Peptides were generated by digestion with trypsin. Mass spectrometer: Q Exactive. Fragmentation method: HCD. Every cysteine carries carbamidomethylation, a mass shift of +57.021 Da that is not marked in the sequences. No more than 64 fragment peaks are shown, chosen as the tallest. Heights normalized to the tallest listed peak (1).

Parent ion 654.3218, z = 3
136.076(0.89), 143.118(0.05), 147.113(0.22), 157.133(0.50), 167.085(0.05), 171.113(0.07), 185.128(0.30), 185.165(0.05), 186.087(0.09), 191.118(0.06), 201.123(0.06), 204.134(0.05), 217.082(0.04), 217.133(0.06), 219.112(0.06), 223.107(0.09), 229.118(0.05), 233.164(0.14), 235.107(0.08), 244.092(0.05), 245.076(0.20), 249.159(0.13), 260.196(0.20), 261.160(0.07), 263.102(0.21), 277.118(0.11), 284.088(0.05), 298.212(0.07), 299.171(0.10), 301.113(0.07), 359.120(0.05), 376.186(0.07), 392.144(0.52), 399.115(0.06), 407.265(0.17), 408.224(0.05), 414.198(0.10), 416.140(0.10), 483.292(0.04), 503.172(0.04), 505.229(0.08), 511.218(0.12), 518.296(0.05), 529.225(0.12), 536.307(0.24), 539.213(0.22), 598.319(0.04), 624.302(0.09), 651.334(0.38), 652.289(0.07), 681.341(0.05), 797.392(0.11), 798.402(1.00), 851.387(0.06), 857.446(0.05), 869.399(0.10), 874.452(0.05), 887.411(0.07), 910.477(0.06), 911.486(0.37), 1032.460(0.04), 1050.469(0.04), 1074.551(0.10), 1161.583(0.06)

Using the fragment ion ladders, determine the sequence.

Given a precursor m/z of 654.3218 and a charge of 3+, the neutral mass equals 1959.944 Da.

We read the y series from the C-terminus, starting from water plus a proton (19.018):
y1 147.113: +128.095 = K
y2 260.196: +113.083 = L/I
y3 407.265: +147.069 = F
y4 536.307: +129.042 = E
y5 651.334: +115.027 = D
y6 798.402: +147.068 = F
y7 911.486: +113.084 = L/I
y8 1074.551: +163.065 = Y
y9 1161.583: +87.032 = S
Step from the final y ion to the whole peptide (MH+): 799.37 = an unresolved gap

b fragments, read from the N-terminus, starting with one proton (1.007):
b2 185.128: +184.121 = a gap that fits A + L/I (order open)
b3 298.212: +113.084 = L/I
b5 483.292: +185.080 = a gap that fits A + N, or G + Q (order open)
b6 598.319: +115.027 = D
b? 887.411: +289.092 = a gap that fits C(+57.02) + E (order open)
b? 1050.469: +163.058 = Y

The complement of y 1161.583 lies 202.06 from b 598.319: a gap that fits D + S (order open)

From these steps alone: [184.121 Da]L[185.080 Da]D[202.06 Da]SYLFDEFLK. L = Leu or Ile.

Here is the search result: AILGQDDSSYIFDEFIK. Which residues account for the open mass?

AI weighs 184.121, for the gap of 184.121.
GQ weighs 185.080, for the gap of 185.080.
DS weighs 202.059, for the gap of 202.06.
Calculated mass 1959.947 Da; observed 1959.944 Da.

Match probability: 99%
Annotation:
147.113	y1
260.196	y2
407.265	y3
204.134	y3^2+
536.307	y4
651.334	y5
798.402	y6
911.486	y7
1074.551	y8
1161.583	y9
185.128	b2
298.212	b3
483.292	b5
598.319	b6
887.411	b9
1050.469	b10
518.296	y4-H2O
869.399	b9-H2O
1032.460	b10-H2O
157.133	a2
143.118	int(LG-CO)
171.113	int(LG)
186.087	int(GQ)
217.082	int(DE-CO)
233.164	int(IF-CO)
235.107	int(FD-CO)
244.092	int(QD)
245.076	int(DE)
261.160	int(IF)
263.102	int(FD)
277.118	int(EF)
299.171	int(LGQ)
301.113	int(GQD)
359.120	int(QDD)
376.186	int(IFD)
392.144	int(FDE)
414.198	int(LGQD)
416.140	int(GQDD)
505.229	int(IFDE)
539.213	int(FDEF)
136.076	Y immonium